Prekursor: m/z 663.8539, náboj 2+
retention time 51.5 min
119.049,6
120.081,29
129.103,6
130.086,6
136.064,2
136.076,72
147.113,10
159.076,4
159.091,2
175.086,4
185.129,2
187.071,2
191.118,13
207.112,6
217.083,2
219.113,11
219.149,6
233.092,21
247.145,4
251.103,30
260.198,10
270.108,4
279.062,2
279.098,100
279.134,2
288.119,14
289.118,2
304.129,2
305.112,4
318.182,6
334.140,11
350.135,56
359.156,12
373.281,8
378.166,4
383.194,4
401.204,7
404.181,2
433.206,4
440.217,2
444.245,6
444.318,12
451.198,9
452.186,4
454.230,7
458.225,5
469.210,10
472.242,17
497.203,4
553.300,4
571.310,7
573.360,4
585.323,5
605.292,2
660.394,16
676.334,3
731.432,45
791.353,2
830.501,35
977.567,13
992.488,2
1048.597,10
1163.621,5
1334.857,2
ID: YDAFVASEALIK
Conf.: confident
Formula: C62H95N13O19
Precursor error: +4.9 ppm
Share of listed intensity explained: 81%
Backbone bonds with an ion: 11 of 11
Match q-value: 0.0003
Protein: Ribosomal protein (SMACR_06705, A0A8S8ZX73)
Protein positions: 107-118
Order taken from the database: none
Interpreted peaks:
- 279.098: b2
- 136.076: immonium Y
- 350.135: b3
- 731.432: y7
- 830.501: y8
- 251.103: a2
- 120.081: immonium F
- 660.394: y6
- 288.119: internal-ASE
- 977.567: y9
- 191.118: internal-AF-CO
- 444.318: y4
- 359.156: internal-ASEA
- 219.113: internal-AF
- 334.140: internal-DAF
- 260.198: y2
- 147.113: y1
- 469.210: a4
- 1048.597: y10
- 373.281: y3
- 401.204: internal-SEAL
- 130.086: y1-NH3
- 129.103: y1-H2O
- 219.149: internal-FV-CO
- 318.182: internal-AFV
- 1163.621: y11
- 270.108: internal-ASE-H2O
- 159.076: internal-AS
- 497.203: b4
- 573.360: y5
- 433.206: internal-DAFV
- 247.145: internal-FV
- 187.071: internal-DA
- 185.129: internal-AL
- 217.083: internal-SE

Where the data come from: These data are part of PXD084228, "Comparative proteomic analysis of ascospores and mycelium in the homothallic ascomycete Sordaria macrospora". The sample was sourced from Sordaria macrospora. The peptides result from digestion with trypsin. Acquisition details: instrument Q Exactive HF, fragmentation HCD.